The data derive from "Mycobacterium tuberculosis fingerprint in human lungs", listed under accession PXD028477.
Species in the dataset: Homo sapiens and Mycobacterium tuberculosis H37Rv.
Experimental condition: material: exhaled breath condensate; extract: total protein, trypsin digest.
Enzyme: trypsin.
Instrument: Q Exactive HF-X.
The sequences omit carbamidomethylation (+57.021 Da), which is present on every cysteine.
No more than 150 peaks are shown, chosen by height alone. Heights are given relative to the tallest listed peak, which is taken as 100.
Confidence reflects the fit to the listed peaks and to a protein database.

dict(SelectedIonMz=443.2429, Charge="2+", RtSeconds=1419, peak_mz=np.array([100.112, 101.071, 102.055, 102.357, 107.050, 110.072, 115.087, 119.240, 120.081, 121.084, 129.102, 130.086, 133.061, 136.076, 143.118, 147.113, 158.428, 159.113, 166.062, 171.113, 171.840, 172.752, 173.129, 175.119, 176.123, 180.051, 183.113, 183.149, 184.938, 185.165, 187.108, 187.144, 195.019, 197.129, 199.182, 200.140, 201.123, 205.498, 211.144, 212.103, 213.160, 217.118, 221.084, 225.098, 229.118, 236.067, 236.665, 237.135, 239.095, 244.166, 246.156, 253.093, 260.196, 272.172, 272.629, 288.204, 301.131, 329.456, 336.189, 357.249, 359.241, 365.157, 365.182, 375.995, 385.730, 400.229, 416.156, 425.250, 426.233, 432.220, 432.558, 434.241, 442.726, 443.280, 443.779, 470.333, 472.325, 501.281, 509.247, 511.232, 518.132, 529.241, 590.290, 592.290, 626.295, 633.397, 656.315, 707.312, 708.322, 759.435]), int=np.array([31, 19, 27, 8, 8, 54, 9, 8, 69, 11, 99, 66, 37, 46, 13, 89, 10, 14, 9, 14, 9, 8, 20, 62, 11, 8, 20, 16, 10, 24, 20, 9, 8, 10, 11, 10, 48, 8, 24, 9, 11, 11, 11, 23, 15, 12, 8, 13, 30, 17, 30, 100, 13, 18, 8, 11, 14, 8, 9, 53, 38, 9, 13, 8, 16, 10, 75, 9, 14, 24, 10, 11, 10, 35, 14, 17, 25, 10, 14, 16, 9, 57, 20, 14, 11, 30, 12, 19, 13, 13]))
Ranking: {"DHYLPLK": 0.90}
Mods: none | Molecular formula: C42H64N10O11 | Calculated mass: 884.4756 Da | Precursor error: -4.9 ppm | Explained intensity: 39% | From protein: Uncharacterized HTH-type transcriptional regulator Rv1828 (Rv1828, P9WME7) | Precursor neutral mass: 884.471 Da
Assignments:
- y1, 147.113
- y2, 260.196
- y3, 357.249
- y4, 470.333
- y5, 633.397
- y6++, 385.730
- b2, 253.093
- b3, 416.156
- b4, 529.241
- b5, 626.295
- y1-H2O, 129.102
- y1-NH3, 130.086
- b4-H2O, 511.232
- a2, 225.098
- precursor-H2O++, 434.241
- immonium H, 110.072
- immonium Y, 136.076